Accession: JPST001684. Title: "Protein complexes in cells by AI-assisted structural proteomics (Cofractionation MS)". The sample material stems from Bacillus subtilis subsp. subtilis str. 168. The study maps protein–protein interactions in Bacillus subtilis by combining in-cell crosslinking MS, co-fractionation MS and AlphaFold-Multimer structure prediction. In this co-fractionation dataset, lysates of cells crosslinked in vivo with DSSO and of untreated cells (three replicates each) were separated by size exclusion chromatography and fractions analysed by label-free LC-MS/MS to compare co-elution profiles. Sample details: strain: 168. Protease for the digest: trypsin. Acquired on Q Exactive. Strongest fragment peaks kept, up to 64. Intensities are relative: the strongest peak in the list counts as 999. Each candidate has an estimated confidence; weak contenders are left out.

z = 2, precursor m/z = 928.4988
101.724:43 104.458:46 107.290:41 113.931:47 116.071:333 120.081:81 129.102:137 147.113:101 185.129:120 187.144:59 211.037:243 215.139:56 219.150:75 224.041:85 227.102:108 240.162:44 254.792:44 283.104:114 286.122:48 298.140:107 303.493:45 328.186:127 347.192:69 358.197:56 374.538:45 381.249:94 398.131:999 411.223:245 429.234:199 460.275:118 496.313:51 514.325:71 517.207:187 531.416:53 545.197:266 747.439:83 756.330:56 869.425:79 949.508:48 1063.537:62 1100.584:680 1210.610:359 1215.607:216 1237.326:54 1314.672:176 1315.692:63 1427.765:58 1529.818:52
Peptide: KVSAIFTAMFNPRVM(ox)K
Estimated confidence: tentative, 50%
Also possible: KVSAIFTAM(ox)FNPRVMK (speculative, 35%)
These differ only in where the modification sits.
Fragment ions (top candidate): 120.081 [F immonium], 129.102 [y1-H2O], 147.113 [y1], 747.439 [b7], 949.508 [b9], 1210.610 [b11]